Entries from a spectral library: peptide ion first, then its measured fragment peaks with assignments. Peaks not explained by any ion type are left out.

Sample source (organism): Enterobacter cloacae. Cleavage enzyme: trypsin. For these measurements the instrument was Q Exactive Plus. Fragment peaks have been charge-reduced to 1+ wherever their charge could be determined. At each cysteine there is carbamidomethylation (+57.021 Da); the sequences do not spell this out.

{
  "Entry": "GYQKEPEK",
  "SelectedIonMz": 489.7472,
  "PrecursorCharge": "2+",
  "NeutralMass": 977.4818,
  "ms2": [[70.066, 25, "imm P"], [84.045, 19, "imm E-H2O"], [84.081, 44, "imm K-NH3"], [101.071, 42, "imm Q"], [129.103, 56, "y1-H2O"], [130.087, 26, "y1-NH3"], [136.076, 38, "imm Y"], [147.113, 44, "y1"], [193.098, 100, "a2"], [221.093, 20, "b2"], [371.198, 27, "y6-NH3++"], [373.210, 50, "y3"], [484.245, 10, "y4-H2O"], [502.251, 9, "y4"], [606.287, 11, "b5"], [630.349, 17, "y5"], [741.386, 20, "y6-NH3"], [758.403, 10, "y6"]]
}
Estimated confidence: firm

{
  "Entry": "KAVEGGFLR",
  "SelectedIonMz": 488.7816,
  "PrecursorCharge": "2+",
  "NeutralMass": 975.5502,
  "ms2": [[72.082, 26, "imm V"], [84.045, 9, "imm E-H2O"], [84.082, 87, "imm K-NH3"], [86.097, 100, "imm L/I"], [101.108, 9, "a1"], [120.081, 11, "imm F"], [175.120, 25, "y1"], [183.114, 10, "b2-NH3"], [200.140, 9, "b2"], [480.272, 8, "prec-NH3++"], [549.317, 28, "y5"], [678.359, 35, "y6"], [777.428, 63, "y7"], [848.464, 67, "y8"]]
}
Estimated confidence: firm

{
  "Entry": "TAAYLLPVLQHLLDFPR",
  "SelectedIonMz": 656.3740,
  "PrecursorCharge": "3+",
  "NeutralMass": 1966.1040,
  "ms2": [[136.076, 14, "imm Y"], [145.098, 36, "a2"], [169.134, 5, "int. PV-CO"], [173.093, 40, "b2"], [197.129, 12, "int. PV"], [235.108, 13, "int. AY"], [244.130, 22, "b3"], [249.163, 8, "int. YL-CO"], [277.156, 9, "int. YL"], [310.213, 12, "int. LPV"], [348.192, 12, "int. AYL"], [419.242, 34, "y3"], [610.350, 5, "y10-H2O++"], [647.352, 14, "y5"], [760.447, 9, "y6"], [897.498, 22, "y7"], [1025.557, 6, "y8"], [1138.630, 8, "y9"], [1334.769, 100, "y11"]]
}
Estimated confidence: firm